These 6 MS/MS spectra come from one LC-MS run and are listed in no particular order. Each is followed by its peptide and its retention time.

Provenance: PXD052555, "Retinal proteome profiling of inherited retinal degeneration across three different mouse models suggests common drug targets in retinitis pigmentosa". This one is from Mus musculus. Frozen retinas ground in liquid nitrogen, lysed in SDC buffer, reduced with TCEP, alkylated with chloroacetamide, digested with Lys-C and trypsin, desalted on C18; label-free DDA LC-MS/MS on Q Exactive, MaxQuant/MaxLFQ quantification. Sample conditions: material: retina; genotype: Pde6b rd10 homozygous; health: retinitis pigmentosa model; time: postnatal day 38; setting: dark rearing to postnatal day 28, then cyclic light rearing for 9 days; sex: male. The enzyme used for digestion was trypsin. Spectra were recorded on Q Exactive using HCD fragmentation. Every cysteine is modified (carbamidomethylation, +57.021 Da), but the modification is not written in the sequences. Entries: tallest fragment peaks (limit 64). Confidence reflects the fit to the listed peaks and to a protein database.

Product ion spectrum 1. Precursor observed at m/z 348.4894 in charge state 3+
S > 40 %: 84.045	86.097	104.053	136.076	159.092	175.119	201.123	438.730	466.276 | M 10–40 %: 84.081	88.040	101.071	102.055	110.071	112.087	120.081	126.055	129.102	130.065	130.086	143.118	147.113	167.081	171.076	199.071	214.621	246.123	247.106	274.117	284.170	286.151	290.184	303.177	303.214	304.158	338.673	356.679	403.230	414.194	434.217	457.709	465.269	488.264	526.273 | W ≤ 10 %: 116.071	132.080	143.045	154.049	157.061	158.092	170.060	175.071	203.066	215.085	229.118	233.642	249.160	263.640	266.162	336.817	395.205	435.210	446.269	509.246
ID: ESDWNQHK
Reliability: secure, 99%
Explained peaks: 84.045 immonium E-H2O, 159.092 immonium W, 84.081 immonium K-NH3, 88.040 immonium D, 110.071 immonium H, 147.113 y1, 102.055 a1, 129.102 y1-H2O, 356.679 y5++, 414.194 y6++, 130.086 y1-NH3, 526.273 y4, 284.170 y2, 199.071 b2-H2O, 101.071 immonium Q, 457.709 y7++, 263.640 y4++, 509.246 y4-NH3, 395.205 y3-NH3, 266.162 y2-H2O
Elution time: 12.4 minutes

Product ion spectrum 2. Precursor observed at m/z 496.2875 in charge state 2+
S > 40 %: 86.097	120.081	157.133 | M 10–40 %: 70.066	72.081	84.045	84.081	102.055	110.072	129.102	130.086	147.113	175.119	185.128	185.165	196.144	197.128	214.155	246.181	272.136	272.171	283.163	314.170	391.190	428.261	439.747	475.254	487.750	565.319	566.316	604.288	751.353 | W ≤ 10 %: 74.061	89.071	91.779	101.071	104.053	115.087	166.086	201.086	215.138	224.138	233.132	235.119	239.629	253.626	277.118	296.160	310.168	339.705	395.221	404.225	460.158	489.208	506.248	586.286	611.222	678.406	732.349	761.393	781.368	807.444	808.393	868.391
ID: LAEIHGVPR
Reliability: secure, 99%
Explained peaks: 86.097 immonium L/I, 157.133 a2, 185.128 b2, 72.081 immonium V, 110.072 immonium H, 565.319 y5, 428.261 y4, 70.066 immonium P, 283.163 y5++, 102.055 immonium E, 84.045 immonium E-H2O, 314.170 b3, 439.747 y8++, 197.128 internal VP, 175.119 y1, 272.171 y2, 678.406 y6, 339.705 y6++, 807.444 y7, 201.086 internal AE, 404.225 y7++, 296.160 b3-H2O, 395.221 y7-H2O++
Elution time: 38.3 minutes

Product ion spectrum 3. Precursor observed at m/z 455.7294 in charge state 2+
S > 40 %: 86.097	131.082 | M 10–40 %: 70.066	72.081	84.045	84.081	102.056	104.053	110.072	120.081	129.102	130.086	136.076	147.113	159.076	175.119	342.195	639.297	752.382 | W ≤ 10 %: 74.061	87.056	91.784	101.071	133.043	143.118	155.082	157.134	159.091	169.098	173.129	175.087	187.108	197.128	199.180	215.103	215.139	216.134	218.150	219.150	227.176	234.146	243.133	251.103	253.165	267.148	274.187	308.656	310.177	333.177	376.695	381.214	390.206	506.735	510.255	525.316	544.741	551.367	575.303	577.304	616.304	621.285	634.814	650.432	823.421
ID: SALEEFSK
Reliability: secure, 99%
Explained peaks: 86.097 immonium L/I, 131.082 a2, 120.081 immonium F, 159.076 b2, 147.113 y1, 129.102 y1-H2O, 84.081 immonium K-NH3, 84.045 immonium E-H2O, 752.382 y6, 639.297 y5, 130.086 y1-NH3, 102.056 immonium E, 510.255 y4, 234.146 y2, 243.133 internal LE, 376.695 y6++, 381.214 y3, 215.139 internal LE-CO, 621.285 y5-H2O, 823.421 y7, 216.134 y2-H2O
Elution time: 46.9 minutes

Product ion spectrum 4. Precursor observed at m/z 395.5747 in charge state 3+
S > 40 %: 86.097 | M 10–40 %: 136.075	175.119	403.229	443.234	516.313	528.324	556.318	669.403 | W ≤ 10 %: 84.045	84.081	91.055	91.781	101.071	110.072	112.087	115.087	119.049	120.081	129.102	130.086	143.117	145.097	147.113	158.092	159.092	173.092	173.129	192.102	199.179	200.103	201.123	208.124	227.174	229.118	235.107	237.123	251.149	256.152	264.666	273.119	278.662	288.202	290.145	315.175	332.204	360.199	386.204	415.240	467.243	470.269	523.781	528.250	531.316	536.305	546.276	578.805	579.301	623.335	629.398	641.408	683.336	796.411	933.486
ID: ARSQLLILDR
Reliability: secure, 99%
Explained peaks: 86.097 immonium L/I, 516.313 y4, 556.318 b5, 403.229 y3, 175.119 y1, 443.234 b4, 528.324 a5, 669.403 b6, 629.398 y5, 199.179 internal LL-CO, 201.123 internal LD-CO, 84.045 immonium Q-NH3, 290.145 y2, 101.071 immonium Q, 641.408 a6, 415.240 a4, 273.119 y2-NH3, 229.118 internal LD, 227.174 internal LL, 158.092 b3++, 315.175 b3, 278.662 b5++, 112.087 immonium R-NH3, 386.204 y3-NH3
Elution time: 64.4 minutes

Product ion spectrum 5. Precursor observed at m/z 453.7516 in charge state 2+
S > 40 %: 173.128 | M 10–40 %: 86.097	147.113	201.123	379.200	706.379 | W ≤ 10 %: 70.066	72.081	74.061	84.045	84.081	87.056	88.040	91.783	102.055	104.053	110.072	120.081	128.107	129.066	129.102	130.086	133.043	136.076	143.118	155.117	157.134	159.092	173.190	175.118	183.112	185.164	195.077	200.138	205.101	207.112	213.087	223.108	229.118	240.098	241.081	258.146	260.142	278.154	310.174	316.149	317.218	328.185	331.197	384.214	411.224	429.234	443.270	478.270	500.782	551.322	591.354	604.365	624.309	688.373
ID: SLDLVTMK
Reliability: secure, 99%
Explained peaks: 173.128 a2, 86.097 immonium L/I, 201.123 b2, 706.379 y6, 147.113 y1, 379.200 y3, 129.102 y1-H2O, 72.081 immonium V, 229.118 internal LD, 84.081 immonium K-NH3, 278.154 y2, 130.086 y1-NH3, 478.270 y4, 316.149 b3, 591.354 y5, 429.234 b4, 411.224 b4-H2O, 328.185 internal DLV, 74.061 immonium T, 104.053 immonium M, 88.040 immonium D, 183.112 b2-H2O, 688.373 y6-H2O, 260.142 y2-H2O
Elution time: 67.6 minutes

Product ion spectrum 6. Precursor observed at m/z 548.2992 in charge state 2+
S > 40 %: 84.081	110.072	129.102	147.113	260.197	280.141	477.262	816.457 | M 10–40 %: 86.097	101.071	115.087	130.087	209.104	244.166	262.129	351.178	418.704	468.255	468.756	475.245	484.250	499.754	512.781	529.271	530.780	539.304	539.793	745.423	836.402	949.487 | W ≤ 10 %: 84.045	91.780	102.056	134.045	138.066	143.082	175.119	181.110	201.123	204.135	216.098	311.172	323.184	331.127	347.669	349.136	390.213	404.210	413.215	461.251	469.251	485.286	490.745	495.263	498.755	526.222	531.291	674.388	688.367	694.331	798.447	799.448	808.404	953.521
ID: AAHAAREELK
Reliability: secure, 99%
Explained peaks: 477.262 y8++, 110.072 immonium H, 147.113 y1, 280.141 b3, 129.102 y1-H2O, 816.457 y7, 260.197 y2, 84.081 immonium K-NH3, 836.402 b8, 418.704 b8++, 130.087 y1-NH3, 512.781 y9++, 745.423 y6, 86.097 immonium L/I, 949.487 b9, 262.129 b3-H2O, 475.245 b9++, 209.104 internal AH, 115.087 a2, 351.178 b4, 468.756 y8-H2O++ iso1, 468.255 y8-H2O++, 143.082 b2, 808.404 a8, 84.045 immonium E-H2O, 953.521 y8, 674.388 y5, 102.056 immonium E, 181.110 internal AH-CO, 798.447 y7-H2O, 323.184 a4
Elution time: 7.7 minutes